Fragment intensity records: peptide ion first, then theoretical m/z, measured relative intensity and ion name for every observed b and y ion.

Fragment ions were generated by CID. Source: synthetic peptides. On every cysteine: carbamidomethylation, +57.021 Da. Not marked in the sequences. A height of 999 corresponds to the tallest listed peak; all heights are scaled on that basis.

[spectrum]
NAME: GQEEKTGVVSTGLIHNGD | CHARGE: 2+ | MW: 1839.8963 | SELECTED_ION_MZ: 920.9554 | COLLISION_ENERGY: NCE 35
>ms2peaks
peak 305.109 / 40 [y3]
peak 315.130 / 30 [b3]
peak 442.168 / 370 [y4]
peak 444.173 / 90 [b4]
peak 457.222 / 20 [y9 2+]
peak 464.740 / 40 [b9 2+]
peak 506.757 / 20 [y10 2+]
peak 555.252 / 180 [y5]
peak 556.291 / 40 [y11 2+]
peak 558.780 / 10 [b11 2+]
peak 572.267 / 100 [b5]
peak 587.291 / 30 [b12 2+]
peak 635.325 / 40 [y13 2+]
peak 643.833 / 40 [b13 2+]
peak 668.336 / 90 [y6]
peak 673.315 / 240 [b6]
peak 699.373 / 170 [y14 2+]
peak 700.375 / 70 [b14 2+]
peak 725.358 / 380 [y7]
peak 730.337 / 120 [b7]
peak 763.894 / 260 [y15 2+]
peak 768.904 / 450 [b15 2+]
peak 826.405 / 999 [y8]
peak 828.415 / 200 [y16 2+]
peak 829.405 / 519 [b8]
peak 854.437 / 749 [b17 2+]
peak 892.445 / 210 [y17 2+]
peak 913.437 / 180 [y9]
peak 928.473 / 220 [b9]
peak 1012.506 / 689 [y10]
peak 1015.505 / 120 [b10]
peak 1111.574 / 150 [y11]
peak 1116.553 / 140 [b11]
peak 1168.596 / 450 [y12]
peak 1173.575 / 70 [b12]
peak 1269.643 / 500 [y13]
peak 1286.659 / 200 [b13]
peak 1397.738 / 130 [y14]
peak 1399.743 / 529 [b14]
peak 1526.781 / 20 [y15]
peak 1536.802 / 40 [b15]
peak 1655.823 / 30 [y16]

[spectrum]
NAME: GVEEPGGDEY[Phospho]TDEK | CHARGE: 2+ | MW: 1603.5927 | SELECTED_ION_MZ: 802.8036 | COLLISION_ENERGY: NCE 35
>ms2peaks
peak 276.155 / 30 [y2]
peak 286.140 / 50 [b3]
peak 391.182 / 20 [y3]
peak 415.182 / 140 [b4]
peak 492.230 / 40 [y4]
peak 512.235 / 20 [b5]
peak 518.679 / 10 [y8 2+]
peak 547.190 / 50 [y9 2+]
peak 569.257 / 30 [b6]
peak 595.716 / 490 [y10 2+]
peak 626.278 / 40 [b7]
peak 660.237 / 130 [y11 2+]
peak 724.759 / 200 [y12 2+]
peak 735.260 / 40 [y5]
peak 741.305 / 30 [b8]
peak 774.293 / 20 [y13 2+]
peak 864.302 / 60 [y6]
peak 870.348 / 10 [b9]
peak 979.329 / 30 [y7]
peak 1036.351 / 60 [y8]
peak 1093.372 / 70 [y9]
peak 1113.377 / 20 [b10]
peak 1190.425 / 999 [y10]
peak 1319.468 / 30 [y11]
peak 1329.452 / 40 [b12]
peak 1458.494 / 20 [b13]

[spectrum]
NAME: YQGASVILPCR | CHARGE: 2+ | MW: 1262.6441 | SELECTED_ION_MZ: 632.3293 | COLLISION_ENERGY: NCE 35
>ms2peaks
peak 292.129 / 187 [b2]
peak 349.151 / 62 [b3]
peak 420.188 / 94 [b4]
peak 432.202 / 999 [y3]
peak 486.768 / 31 [y9 2+]
peak 507.220 / 31 [b5]
peak 545.286 / 687 [y4]
peak 550.798 / 62 [y10 2+]
peak 606.288 / 187 [b6]
peak 658.370 / 718 [y5]
peak 719.372 / 187 [b7]
peak 757.439 / 219 [y6]
peak 832.456 / 312 [b8]
peak 844.471 / 406 [y7]
peak 915.508 / 62 [y8]
peak 972.530 / 718 [y9]
peak 1089.540 / 62 [b10]

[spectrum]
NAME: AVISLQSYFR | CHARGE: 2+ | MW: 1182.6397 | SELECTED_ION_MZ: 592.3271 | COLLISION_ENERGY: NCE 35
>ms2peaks
peak 171.113 / 20 [b2]
peak 175.119 / 30 [y1]
peak 284.197 / 120 [b3]
peak 322.187 / 190 [y2]
peak 371.229 / 90 [b4]
peak 407.216 / 20 [y6 2+]
peak 450.732 / 20 [y7 2+]
peak 484.313 / 170 [b5]
peak 485.251 / 200 [y3]
peak 507.274 / 999 [y8 2+]
peak 556.809 / 40 [y9 2+]
peak 572.283 / 390 [y4]
peak 612.372 / 160 [b6]
peak 699.404 / 100 [b7]
peak 700.341 / 609 [y5]
peak 813.425 / 190 [y6]
peak 862.467 / 90 [b8]
peak 900.457 / 559 [y7]
peak 1009.535 / 70 [b9]
peak 1013.541 / 290 [y8]

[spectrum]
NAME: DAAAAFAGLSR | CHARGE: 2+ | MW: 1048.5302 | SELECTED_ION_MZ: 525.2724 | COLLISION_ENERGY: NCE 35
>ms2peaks
peak 175.119 / 50 [y1]
peak 187.071 / 120 [b2]
peak 258.108 / 330 [b3]
peak 262.151 / 260 [y2]
peak 329.146 / 360 [b4]
peak 361.203 / 10 [y7 2+]
peak 375.235 / 150 [y3]
peak 396.722 / 20 [y8 2+]
peak 400.183 / 509 [b5]
peak 432.257 / 999 [y4]
peak 503.294 / 519 [y5]
peak 547.251 / 300 [b6]
peak 618.288 / 629 [b7]
peak 650.362 / 939 [y6]
peak 675.310 / 120 [b8]
peak 721.399 / 789 [y7]
peak 788.394 / 300 [b9]
peak 792.436 / 420 [y8]
peak 863.473 / 130 [y9]
peak 875.426 / 130 [b10]

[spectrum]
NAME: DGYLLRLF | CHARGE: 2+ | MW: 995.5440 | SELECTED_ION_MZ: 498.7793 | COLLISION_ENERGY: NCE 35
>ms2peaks
peak 166.086 / 100 [y1]
peak 173.056 / 10 [b2]
peak 279.170 / 170 [y2]
peak 331.223 / 10 [y5 2+]
peak 336.119 / 619 [b3]
peak 359.698 / 20 [b6 2+]
peak 412.755 / 180 [y6 2+]
peak 416.240 / 50 [b7 2+]
peak 435.271 / 500 [y3]
peak 441.266 / 10 [y7 2+]
peak 449.203 / 420 [b4]
peak 548.355 / 999 [y4]
peak 562.287 / 240 [b5]
peak 661.440 / 859 [y5]
peak 718.388 / 220 [b6]
peak 824.503 / 30 [y6]
peak 831.472 / 260 [b7]

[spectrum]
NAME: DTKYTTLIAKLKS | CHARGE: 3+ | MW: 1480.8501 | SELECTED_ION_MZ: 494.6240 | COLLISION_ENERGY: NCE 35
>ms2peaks
peak 217.082 / 87 [b2]
peak 273.684 / 130 [y5 2+]
peak 330.226 / 434 [y6 2+]
peak 347.229 / 174 [y3]
peak 386.768 / 174 [y7 2+]
peak 412.213 / 87 [b7 2+]
peak 437.292 / 43 [y8 2+]
peak 468.755 / 87 [b8 2+]
peak 475.324 / 434 [y4]
peak 508.240 / 43 [b4]
peak 546.361 / 999 [y5]
peak 569.348 / 956 [y10 2+]
peak 609.288 / 43 [b5]
peak 624.864 / 174 [b11 2+]
peak 633.395 / 608 [y11 2+]
peak 659.445 / 695 [y6]
peak 688.911 / 521 [b12 2+]
peak 710.336 / 391 [b6]
peak 772.529 / 87 [y7]
peak 823.420 / 652 [b7]

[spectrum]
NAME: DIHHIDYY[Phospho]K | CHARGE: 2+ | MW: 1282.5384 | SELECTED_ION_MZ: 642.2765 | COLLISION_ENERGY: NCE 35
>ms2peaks
peak 366.177 / 280 [b3]
peak 390.142 / 120 [y2]
peak 391.162 / 10 [y5 2+]
peak 459.691 / 130 [y6 2+]
peak 503.236 / 170 [b4]
peak 528.221 / 999 [y7 2+]
peak 553.206 / 350 [y3]
peak 569.224 / 60 [b8 2+]
peak 584.763 / 629 [y8 2+]
peak 616.320 / 170 [b5]
peak 668.233 / 220 [y4]
peak 731.347 / 200 [b6]
peak 781.317 / 360 [y5]
peak 894.410 / 70 [b7]
peak 918.376 / 569 [y6]
peak 1055.435 / 40 [y7]
peak 1137.440 / 100 [b8]

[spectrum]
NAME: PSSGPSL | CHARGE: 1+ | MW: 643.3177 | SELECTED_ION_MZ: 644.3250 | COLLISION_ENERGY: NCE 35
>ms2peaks
peak 185.092 / 40 [b2]
peak 219.134 / 70 [y2]
peak 272.124 / 30 [b3]
peak 316.187 / 999 [y3]
peak 329.146 / 360 [b4]
peak 373.208 / 400 [y4]
peak 426.198 / 130 [b5]
peak 460.240 / 999 [y5]
peak 513.230 / 440 [b6]
peak 547.272 / 370 [y6]